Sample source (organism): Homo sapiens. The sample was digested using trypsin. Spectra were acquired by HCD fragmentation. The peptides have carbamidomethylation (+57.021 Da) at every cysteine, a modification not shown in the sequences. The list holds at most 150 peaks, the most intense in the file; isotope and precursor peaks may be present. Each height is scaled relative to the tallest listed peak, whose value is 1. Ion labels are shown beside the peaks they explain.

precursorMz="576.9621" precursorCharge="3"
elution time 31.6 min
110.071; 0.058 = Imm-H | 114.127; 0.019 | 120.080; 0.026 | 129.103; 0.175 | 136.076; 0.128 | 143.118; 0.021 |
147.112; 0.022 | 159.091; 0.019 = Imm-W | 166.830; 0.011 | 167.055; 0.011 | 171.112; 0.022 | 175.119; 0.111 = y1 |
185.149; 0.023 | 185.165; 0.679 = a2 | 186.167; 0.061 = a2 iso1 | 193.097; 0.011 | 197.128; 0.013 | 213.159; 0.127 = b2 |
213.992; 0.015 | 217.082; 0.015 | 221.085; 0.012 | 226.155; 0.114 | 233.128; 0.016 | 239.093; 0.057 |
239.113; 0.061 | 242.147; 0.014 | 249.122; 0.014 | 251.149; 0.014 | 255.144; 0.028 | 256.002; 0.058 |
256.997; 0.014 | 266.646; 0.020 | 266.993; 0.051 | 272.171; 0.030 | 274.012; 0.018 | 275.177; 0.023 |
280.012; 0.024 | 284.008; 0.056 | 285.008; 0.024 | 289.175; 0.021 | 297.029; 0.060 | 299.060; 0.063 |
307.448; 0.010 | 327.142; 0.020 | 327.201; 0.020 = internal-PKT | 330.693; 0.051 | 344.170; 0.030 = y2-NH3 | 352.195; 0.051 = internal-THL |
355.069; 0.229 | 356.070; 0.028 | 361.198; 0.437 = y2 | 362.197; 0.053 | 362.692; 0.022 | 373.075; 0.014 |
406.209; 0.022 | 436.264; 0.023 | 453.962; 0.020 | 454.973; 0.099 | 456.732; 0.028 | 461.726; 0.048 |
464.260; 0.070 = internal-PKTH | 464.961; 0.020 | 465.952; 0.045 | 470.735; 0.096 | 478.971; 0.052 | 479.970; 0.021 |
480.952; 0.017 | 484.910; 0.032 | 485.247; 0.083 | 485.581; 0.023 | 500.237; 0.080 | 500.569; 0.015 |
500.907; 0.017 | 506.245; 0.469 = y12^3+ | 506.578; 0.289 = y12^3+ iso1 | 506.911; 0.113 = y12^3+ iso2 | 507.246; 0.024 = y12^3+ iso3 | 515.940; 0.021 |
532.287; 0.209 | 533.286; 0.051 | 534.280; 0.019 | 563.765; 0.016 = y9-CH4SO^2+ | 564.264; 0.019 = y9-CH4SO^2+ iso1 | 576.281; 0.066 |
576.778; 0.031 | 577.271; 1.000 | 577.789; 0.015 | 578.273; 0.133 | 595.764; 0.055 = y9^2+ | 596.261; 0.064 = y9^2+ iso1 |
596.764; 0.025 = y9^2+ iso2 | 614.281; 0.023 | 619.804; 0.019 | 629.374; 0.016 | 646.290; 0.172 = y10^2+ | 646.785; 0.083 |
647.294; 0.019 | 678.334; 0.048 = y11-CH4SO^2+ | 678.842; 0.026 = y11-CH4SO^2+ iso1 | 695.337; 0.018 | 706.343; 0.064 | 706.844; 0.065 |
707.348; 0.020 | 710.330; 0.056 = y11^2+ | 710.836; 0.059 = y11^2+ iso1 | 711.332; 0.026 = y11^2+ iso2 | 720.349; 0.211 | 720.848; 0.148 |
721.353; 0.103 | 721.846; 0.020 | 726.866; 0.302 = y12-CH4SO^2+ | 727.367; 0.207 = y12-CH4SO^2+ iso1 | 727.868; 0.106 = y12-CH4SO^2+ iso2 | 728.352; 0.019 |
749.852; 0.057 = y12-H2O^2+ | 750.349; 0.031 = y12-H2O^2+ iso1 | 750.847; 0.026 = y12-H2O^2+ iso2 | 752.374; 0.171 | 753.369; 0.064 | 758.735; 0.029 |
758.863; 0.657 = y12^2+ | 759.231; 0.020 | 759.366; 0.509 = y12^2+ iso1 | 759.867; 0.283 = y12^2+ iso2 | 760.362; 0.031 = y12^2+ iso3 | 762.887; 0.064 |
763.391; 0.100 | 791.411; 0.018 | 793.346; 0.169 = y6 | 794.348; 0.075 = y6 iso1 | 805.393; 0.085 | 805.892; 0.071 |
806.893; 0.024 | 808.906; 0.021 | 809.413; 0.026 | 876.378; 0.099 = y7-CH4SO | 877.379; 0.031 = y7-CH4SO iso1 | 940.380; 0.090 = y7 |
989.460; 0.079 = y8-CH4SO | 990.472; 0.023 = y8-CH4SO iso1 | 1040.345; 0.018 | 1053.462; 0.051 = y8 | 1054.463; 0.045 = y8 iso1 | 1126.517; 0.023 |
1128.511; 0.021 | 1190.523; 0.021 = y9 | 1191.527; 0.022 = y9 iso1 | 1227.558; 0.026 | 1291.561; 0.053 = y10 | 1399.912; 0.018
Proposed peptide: LVPKTHLM(ox)SESEWR 99%
Mass error: -1.2 ppm | Share of listed intensity explained: 52% | Bonds covered: 9 of 13 | From protein: Cyclin-dependent kinases regulatory subunit 1 (CKS1B, P61024) | Order not shown by the fragments: L1-V2, S9-E12